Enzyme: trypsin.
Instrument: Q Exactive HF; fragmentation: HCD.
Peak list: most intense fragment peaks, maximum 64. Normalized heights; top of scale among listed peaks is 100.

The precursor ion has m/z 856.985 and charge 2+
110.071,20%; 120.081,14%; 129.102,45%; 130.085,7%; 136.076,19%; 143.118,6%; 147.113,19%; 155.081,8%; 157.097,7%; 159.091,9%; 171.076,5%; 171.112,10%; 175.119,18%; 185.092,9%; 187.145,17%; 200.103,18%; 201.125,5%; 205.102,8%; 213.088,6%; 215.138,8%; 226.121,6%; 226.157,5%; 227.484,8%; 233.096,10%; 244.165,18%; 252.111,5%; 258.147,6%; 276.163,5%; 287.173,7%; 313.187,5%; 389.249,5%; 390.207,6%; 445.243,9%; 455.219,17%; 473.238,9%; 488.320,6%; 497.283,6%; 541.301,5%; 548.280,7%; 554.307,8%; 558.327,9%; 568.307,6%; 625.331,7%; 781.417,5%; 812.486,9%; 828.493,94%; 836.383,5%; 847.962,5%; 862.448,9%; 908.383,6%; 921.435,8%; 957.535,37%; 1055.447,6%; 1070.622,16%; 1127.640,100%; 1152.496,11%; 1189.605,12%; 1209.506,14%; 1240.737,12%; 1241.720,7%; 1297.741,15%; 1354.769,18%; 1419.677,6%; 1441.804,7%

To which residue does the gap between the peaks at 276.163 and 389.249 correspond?
The observed gap, 113.086, agrees with the residue mass of leucine or isoleucine (L/I), 113.084.

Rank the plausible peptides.
1. IGTSGGIGLEPGSVVITR, very high

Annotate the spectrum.
a2 = 143.118 | PG internal = 155.081 | b2 = 171.112 | y1 = 175.119 | IT-CO internal = 187.145 | IT internal = 215.138 | a3 = 244.165 | y2 = 276.163 | y3 = 389.249 | a6 = 445.243 | b6-H2O = 455.219 | b6 = 473.238 | y4 = 488.320 | b7-H2O = 568.307 | b8-H2O = 625.331 | y8 = 828.493 | parent-H2O^2 = 847.962 | y9 = 957.535 | y10 = 1070.622 | y11 = 1127.640 | y12 = 1240.737 | y13 = 1297.741 | y14 = 1354.769 | y15 = 1441.804

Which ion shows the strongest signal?
It is y11 at m/z 1127.640: the last 11 residues (GLEPGSVVITR), charge 1+.

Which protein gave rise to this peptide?
Uridine phosphorylase (UPP1, F1N0Y0), residues 329 to 346.

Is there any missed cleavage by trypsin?
Missed sites: 0.